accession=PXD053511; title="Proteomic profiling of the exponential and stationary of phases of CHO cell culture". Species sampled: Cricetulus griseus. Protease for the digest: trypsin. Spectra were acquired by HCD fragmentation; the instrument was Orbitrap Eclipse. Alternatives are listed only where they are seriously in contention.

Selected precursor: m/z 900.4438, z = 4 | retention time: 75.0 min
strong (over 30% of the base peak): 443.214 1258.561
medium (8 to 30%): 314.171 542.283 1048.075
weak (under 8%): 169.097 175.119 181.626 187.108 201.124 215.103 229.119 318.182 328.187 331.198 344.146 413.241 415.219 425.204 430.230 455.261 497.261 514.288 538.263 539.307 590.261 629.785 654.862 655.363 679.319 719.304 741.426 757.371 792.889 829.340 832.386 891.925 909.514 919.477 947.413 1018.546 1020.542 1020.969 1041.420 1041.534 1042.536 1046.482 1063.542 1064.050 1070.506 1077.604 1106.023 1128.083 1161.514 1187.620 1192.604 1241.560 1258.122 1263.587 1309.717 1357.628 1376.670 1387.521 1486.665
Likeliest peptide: SEGEGEAASADDGAASVPGAGPKPWQVPAPAPEVQIR
Probability correct: 60%
Measured neutral mass: 3597.746 Da
Peak labels:
175.119	y1
455.261	y8++
539.307	y10++
741.426	y6
909.514	y8
1048.075	y20++
1077.604	y10
1387.521	b16-H2O
Another precursor seems to contribute: VDVEVPDVDLEC(cam)PDAK, charge 2, m/z 900.42; its peaks: b2 215.103, b3 314.171, y4 430.230, b4 443.214, b5 542.283, y5 590.261, y6 719.304, y7 832.386, y8 947.413, y9 1046.482, y10 1161.514, y11 1258.561, y12 1357.628, y13 1486.665